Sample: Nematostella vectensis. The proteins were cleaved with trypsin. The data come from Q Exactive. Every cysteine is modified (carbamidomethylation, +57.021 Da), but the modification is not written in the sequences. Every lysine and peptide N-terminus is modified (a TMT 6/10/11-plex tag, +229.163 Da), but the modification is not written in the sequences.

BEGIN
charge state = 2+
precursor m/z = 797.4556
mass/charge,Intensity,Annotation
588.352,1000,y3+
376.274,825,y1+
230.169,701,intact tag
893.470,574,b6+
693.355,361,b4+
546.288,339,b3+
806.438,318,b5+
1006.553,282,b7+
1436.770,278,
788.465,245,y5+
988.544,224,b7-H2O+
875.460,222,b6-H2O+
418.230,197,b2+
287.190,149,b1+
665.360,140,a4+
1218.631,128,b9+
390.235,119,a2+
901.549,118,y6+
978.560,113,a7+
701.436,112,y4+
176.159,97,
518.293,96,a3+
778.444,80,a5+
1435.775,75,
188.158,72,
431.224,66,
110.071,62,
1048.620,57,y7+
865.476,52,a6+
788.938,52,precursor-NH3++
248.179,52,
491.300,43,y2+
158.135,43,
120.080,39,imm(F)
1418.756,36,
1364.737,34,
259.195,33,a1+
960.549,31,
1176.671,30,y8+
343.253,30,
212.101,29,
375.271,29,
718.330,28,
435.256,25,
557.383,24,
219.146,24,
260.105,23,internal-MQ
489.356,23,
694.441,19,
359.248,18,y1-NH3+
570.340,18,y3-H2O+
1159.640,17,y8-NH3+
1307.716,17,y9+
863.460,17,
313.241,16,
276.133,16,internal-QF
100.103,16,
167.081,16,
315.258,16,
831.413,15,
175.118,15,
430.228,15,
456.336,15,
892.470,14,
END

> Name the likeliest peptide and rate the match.
GMQFLSIPDK
Est. probability: 99%

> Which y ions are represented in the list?
y1, y2, y3, y4, y5, y6, y7, y8 and y9.

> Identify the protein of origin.
HNF-HNF class homeobox protein (Q0ZRG4), residues 777 to 786.

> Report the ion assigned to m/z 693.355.
The ion at m/z 693.355 is b4+, corresponding to the first 4 residues (GMQF), charge 1+.

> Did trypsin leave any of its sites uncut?
Missed sites: 0.